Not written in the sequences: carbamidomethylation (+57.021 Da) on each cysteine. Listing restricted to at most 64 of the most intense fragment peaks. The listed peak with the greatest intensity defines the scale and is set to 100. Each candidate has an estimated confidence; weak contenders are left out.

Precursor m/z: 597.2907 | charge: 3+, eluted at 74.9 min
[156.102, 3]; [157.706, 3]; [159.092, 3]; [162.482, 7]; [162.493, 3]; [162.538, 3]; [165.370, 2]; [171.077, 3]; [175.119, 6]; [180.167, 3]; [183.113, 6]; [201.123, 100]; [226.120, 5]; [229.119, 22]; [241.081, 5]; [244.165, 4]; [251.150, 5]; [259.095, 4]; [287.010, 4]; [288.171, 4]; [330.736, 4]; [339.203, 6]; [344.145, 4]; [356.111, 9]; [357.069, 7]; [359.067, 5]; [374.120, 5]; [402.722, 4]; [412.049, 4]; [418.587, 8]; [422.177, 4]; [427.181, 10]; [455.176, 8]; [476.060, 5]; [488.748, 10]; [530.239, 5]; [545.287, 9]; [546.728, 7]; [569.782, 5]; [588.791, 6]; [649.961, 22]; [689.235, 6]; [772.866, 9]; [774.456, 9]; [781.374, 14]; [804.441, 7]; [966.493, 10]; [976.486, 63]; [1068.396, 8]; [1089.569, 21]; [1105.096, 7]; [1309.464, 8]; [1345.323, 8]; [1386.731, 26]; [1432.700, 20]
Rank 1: DLEEDVIGDTSGHFKK (90%)
Formula: C77H120N20O29
Calculated monoisotopic mass: 1788.8530 Da
Cleavages seen: 5 of 15
Precursor neutral mass: 1788.850 Da
Order not fixed by the main ion series: D1-L2, E4-V6, G8-D9, T10-K16
Matched peaks: a2 (201.123) | b2 (229.119) | EE-H2O internal (241.081) | EE internal (259.095) | EDV internal (344.145) | EED-H2O internal (356.111) | EED internal (374.120) | y7²⁺ (402.722) | y9²⁺ (488.748) | y10²⁺ (545.287) | y14-NH3²⁺ (772.866) | y14²⁺ (781.374) | y7 (804.441) | y9 (976.486) | y10 (1089.569) | y13 (1432.700)

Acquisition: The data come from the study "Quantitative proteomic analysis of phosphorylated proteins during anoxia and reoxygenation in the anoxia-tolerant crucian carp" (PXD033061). Material from Carassius carassius was analysed. Proteins were cut into peptides with trypsin. The mass spectrometer used for acquisition was Q Exactive.